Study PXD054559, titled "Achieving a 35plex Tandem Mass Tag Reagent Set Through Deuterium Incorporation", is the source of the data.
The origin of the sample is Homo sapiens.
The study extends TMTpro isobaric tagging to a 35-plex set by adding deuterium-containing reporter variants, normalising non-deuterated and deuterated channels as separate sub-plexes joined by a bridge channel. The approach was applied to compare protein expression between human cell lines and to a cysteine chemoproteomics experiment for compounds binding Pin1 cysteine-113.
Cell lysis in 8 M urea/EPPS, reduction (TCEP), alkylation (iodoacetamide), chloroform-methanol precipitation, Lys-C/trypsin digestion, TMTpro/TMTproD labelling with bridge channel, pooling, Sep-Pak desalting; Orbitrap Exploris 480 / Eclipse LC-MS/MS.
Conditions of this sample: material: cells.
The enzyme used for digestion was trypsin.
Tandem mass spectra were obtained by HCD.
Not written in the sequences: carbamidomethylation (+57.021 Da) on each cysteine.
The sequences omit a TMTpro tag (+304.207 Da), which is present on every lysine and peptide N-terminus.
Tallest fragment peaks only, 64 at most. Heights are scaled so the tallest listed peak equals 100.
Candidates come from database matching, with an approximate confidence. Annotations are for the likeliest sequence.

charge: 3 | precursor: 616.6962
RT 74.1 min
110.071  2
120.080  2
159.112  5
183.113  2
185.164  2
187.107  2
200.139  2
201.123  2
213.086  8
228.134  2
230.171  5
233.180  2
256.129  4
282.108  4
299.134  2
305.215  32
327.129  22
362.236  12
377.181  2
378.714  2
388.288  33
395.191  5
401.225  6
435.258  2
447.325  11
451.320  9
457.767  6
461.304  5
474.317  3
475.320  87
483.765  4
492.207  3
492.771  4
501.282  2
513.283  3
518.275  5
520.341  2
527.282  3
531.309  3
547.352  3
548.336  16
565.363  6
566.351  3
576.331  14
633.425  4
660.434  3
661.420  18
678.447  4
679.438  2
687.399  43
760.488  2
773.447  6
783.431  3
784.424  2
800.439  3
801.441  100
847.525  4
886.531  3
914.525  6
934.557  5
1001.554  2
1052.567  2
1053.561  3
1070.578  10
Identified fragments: no assignments
Best hit: no reliable match